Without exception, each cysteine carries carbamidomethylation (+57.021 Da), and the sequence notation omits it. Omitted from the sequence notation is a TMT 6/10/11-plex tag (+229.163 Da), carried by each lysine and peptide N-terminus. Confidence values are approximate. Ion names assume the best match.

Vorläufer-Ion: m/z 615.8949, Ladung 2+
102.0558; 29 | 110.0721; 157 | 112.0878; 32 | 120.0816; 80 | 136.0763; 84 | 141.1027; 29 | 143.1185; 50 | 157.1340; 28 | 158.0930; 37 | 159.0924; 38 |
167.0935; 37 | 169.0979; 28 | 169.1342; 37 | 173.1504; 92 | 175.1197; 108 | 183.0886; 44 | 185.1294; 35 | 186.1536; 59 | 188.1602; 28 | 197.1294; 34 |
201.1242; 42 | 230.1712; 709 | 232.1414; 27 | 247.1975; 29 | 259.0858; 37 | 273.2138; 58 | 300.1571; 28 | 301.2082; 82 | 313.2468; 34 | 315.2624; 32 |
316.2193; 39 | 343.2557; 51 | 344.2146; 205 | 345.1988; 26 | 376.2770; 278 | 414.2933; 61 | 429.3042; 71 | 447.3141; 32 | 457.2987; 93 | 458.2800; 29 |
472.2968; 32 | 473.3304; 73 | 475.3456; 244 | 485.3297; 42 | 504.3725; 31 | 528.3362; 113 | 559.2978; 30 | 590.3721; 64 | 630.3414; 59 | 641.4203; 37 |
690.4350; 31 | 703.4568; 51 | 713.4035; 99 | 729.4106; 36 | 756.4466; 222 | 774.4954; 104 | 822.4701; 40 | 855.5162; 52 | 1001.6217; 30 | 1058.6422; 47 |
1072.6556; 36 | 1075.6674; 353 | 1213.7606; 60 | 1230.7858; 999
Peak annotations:
376.2770: y1 +K
475.3456: y2 +V
590.3721: y3 +D
703.4568: y4 +L
774.4954: y5 +A
344.2146: b1 +N
457.2987: b2 +I
528.3362: b3 +A
641.4203: b4 +L
756.4466: b5 +D
855.5162: b6 +V
316.2193: a1
429.3042: a2
1230.7858: precursor
300.1571: internal ALD
230.1712: tag ion
ID: NIALDVK [high]
Chemical formula: C50[13C]8H101N11[15N]2O15; Monoisotopic mass: 1229.7749 Da; Share of listed intensity explained: 56%; From protein: Co-chaperonin GroES (groES, Q0KDR8); Taxon: Cupriavidus necator; Measured neutral mass: 1229.775 Da; Cleavage: one end was not made by the enzyme

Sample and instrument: Material from Cupriavidus necator H16 was analysed. Sample details: strain: H16; material: cells. Enzymatic digestion was performed using trypsin. The spectra were recorded on Q Exactive. Where isotope peaks gave a fragment's charge, it was converted to its singly charged m/z.